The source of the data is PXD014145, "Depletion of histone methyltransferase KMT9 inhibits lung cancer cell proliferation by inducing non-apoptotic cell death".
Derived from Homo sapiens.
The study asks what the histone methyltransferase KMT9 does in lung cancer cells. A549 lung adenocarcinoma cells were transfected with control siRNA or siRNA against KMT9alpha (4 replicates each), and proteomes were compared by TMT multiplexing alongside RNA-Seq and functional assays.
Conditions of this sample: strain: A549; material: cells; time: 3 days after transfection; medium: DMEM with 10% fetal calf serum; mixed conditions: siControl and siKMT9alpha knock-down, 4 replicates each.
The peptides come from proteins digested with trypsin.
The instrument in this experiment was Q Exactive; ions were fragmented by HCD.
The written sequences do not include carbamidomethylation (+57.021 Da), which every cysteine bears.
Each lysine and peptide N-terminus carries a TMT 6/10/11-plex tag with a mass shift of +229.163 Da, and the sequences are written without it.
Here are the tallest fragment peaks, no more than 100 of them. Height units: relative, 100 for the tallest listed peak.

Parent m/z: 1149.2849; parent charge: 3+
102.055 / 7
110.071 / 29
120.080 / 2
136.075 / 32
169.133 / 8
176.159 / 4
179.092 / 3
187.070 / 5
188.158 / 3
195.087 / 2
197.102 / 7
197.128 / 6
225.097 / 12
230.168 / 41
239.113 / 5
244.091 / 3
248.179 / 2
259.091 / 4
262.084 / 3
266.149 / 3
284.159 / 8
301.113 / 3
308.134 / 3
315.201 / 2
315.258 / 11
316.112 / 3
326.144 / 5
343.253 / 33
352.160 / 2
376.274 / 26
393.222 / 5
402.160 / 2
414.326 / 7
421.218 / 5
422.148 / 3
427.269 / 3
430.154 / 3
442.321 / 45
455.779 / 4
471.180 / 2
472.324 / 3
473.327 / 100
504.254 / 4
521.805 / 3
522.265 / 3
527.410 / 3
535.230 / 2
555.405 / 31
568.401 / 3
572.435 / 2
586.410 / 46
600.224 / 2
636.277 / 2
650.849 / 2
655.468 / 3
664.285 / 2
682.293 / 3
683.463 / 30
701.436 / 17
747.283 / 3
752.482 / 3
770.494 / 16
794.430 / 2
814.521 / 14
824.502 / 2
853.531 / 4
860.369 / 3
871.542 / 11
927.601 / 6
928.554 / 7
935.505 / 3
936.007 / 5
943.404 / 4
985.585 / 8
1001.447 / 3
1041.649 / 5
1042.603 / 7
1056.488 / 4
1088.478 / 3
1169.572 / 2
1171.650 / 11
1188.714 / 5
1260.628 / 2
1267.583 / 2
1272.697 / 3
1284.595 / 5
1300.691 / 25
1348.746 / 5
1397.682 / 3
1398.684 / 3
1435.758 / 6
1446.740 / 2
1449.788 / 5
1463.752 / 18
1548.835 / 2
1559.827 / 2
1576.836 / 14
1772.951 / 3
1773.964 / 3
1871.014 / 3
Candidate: LVIQSTGGGEEYLPVSHTCFNLLDLPK (99%)
PTMs: only the fixed ones
Formula: C150[13C]8H251N35[15N]2O46S
Monoisotopic mass: 3444.8369 Da
Matched intensity: 86%
Bond coverage: 23 of 26
Protein: Probable E3 ubiquitin-protein ligase HERC4 (HERC4, Q5GLZ8)
Protein positions: 1007-1033
Precursor neutral mass: 3444.833 Da
Stretches of unproven order: P14-V15, S16-H17
What each peak is:
102.06  immonium E
110.07  immonium H
120.08  immonium F
136.08  immonium Y
169.13  PV-28 internal
187.07  GE internal
197.10  SH-28 internal
197.13  PV internal
225.10  SH internal
230.17  whole tag
239.11  HT internal
244.09  GGE internal
259.09  EE internal
262.08  TC internal
266.15  PVS-18 internal
284.16  PVS internal
301.11  GGGE internal
308.13  SHT-18 internal
315.26  a1
316.11  GEE internal
326.14  SHT internal
343.25  b1
376.27  y1
414.33  a2
421.22  PVSH internal
422.15  CFN internal
442.32  b2
473.33  y2
522.27  PVSHT internal
527.41  a3
535.23  CFNL internal
555.41  b3
568.40  y3-18
586.41  y3
655.47  a4
682.29  PVSHTC internal
683.46  b4
701.44  y4
752.48  b5-18
770.49  b5
814.52  y5
853.53  b6-18
871.54  b6
927.60  y6
935.51  y14^2
936.01  y14^2 13C
985.59  b8
1041.65  y7
1042.60  b9
1171.65  b10
1188.71  y8
1272.70  a11
1300.69  b11
1348.75  y9
1435.76  a12
1449.79  y10
1463.75  b12
1548.84  a13
1576.84  b13
1772.95  b15
1773.96  b15 13C